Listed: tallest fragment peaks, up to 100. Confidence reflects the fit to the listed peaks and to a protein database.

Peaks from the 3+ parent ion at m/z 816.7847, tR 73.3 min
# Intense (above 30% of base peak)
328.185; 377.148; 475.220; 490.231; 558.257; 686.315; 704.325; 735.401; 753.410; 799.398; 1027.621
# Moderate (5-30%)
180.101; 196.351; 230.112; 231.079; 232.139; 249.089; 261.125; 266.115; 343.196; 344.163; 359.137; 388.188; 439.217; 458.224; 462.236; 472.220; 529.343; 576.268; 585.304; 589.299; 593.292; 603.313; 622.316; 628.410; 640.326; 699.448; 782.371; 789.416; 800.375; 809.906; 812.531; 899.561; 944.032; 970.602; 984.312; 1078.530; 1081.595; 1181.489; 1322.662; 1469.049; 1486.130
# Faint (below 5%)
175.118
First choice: SSIPPMHSAGLPFVGASLAVALLGR (90%)
PTMs: none; Chemical formula: C111H182N30O30S; Precursor error: -1.5 ppm; Explained intensity: 15%; Bond coverage: 10 of 24; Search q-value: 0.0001; Protein: Phosphatidylserine decarboxylase proenzyme (psd, A0QQS6); Position in protein: 20-44; Organism: Mycolicibacterium smegmatis; Observed mass: 2447.332 Da; Stretches of unproven order: S1-L11, P12-V14, A21-L23
Marked peaks:
y11 1027.621
y7 699.448
b11 1078.530
y6 628.410
y8 812.531
y9 899.561
y5 529.343
y2 232.139
y10 970.602
b17-H2O++ 809.906
y1 175.118

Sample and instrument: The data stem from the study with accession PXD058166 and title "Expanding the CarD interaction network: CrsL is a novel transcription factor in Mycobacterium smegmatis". Sample from Mycolicibacterium smegmatis. Sample conditions: material: cells; genotype: ApeB-FLAG; treatment: anhydrotetracycline induction; dose: 10 ng/mL anhydrotetracycline; time: stationary phase (24 h); medium: Middlebrook 7H9 with 0.2% glycerol and 0.05% Tween 80; extract: anti-FLAG immunoprecipitation eluate. The digest was prepared with trypsin. Acquired on Orbitrap Fusion Lumos with HCD.